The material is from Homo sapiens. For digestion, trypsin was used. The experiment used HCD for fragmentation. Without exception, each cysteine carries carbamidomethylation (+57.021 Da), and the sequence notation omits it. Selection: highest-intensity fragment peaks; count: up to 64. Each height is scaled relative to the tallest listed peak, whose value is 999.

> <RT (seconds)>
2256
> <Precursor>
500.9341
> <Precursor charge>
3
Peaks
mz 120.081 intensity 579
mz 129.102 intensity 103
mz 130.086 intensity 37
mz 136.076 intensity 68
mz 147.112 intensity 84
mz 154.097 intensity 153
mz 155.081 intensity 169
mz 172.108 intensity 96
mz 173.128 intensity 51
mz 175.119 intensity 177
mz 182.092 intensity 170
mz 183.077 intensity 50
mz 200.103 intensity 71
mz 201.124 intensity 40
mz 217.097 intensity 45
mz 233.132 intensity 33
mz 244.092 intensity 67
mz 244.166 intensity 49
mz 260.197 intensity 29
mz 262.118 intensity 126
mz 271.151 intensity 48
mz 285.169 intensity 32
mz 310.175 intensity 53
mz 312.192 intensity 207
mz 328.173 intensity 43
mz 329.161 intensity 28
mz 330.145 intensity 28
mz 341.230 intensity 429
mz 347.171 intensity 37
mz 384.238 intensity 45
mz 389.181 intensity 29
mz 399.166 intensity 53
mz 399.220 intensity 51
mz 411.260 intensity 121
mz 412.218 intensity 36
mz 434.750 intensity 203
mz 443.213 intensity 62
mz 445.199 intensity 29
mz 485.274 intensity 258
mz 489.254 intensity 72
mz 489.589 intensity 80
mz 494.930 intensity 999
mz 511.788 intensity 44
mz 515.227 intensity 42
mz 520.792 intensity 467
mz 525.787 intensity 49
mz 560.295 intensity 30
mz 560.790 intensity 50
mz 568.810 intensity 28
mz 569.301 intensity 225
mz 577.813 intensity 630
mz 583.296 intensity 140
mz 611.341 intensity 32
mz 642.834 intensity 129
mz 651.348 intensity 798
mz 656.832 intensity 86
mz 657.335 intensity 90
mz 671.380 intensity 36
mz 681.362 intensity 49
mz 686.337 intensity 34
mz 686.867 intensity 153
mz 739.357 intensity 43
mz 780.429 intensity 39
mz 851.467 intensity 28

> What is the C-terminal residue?
R, arginine.

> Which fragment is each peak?
y1 +R = 175.119, y7²⁺ = 434.750, y8²⁺ +T = 485.274, y9²⁺ +A = 520.792, y10²⁺ +N = 577.813, y11²⁺ +F = 651.348, y12²⁺ +A = 686.867, b2 +QA = 200.103, b3 +F = 347.171, y5-NH3 = 681.362, y6-NH3 = 780.429, y7-NH3 = 851.467, y9-H2O²⁺ = 511.788, y10-H2O²⁺ = 568.810, y10-NH3²⁺ = 569.301, y11-NH3²⁺ = 642.834, b2-H2O = 182.092, b2-NH3 = 183.077, b3-H2O = 329.161, b3-NH3 = 330.145, b5-NH3 = 515.227, a2 = 172.108, precursor-H2O³⁺ = 494.930, FN internal = 262.118, imm F = 120.081

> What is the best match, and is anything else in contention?
1. QAFNATAVVRHMR | high

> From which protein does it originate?
Calcium/calmodulin-dependent protein kinase type 1 (CAMK1, Q14012), residues 305 to 317 (not unique: other genes encoding it, 1).